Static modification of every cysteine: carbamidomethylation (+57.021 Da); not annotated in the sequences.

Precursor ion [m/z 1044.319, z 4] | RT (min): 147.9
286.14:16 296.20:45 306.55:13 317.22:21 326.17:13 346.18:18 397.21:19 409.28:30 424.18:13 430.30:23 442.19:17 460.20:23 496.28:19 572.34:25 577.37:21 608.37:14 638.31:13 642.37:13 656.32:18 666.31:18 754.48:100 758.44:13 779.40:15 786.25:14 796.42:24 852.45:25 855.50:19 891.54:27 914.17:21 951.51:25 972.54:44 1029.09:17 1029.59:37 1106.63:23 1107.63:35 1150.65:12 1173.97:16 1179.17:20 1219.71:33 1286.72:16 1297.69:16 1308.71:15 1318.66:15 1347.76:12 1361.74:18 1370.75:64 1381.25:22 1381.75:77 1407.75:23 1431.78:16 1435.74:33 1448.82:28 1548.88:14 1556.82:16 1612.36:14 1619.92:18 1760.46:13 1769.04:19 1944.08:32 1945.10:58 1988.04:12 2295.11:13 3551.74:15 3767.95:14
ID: VADSSPVPVVLYSVPANTGLELPLDAVTQLSQHPNILGLK + a sodium ion in place of a proton (+21.982 Da) (site open)
P(correct): 40%
Close rivals: something unlisted (60%)
Measured neutral mass: 4173.247 Da
What each peak is: b3 = 286.14; int. VPV = 296.20; y3 = 317.22; int. PLD = 326.17; int. PLDA = 397.21; int. PVVL = 409.28; y4 = 430.30; b5-H2O = 442.19; b5 = 460.20; int. PLDAV = 496.28; int. PVVLY = 572.34; int. PNILGL = 608.37; b7-H2O = 638.31; b7 = 656.32; y7 = 754.48; b9 = 852.45; y8 = 891.54; b10 = 951.51; y18(2+) = 972.54; y19(2+) = 1029.09; y19(2+)+i = 1029.59; y10 = 1106.63; y11 = 1219.71; y12 = 1347.76; y26(2+) = 1381.25; y13-NH3 = 1431.78; y13 = 1448.82; y30(2+) = 1612.36; y18 = 1944.08; y18+i = 1945.10

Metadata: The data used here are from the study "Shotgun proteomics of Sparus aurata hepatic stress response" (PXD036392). Species of origin: Sparus aurata. Experimental condition: material: liver; trial: overcrowding; time: 54 days. Digestion was done with trypsin. The peptides were measured on Q Exactive.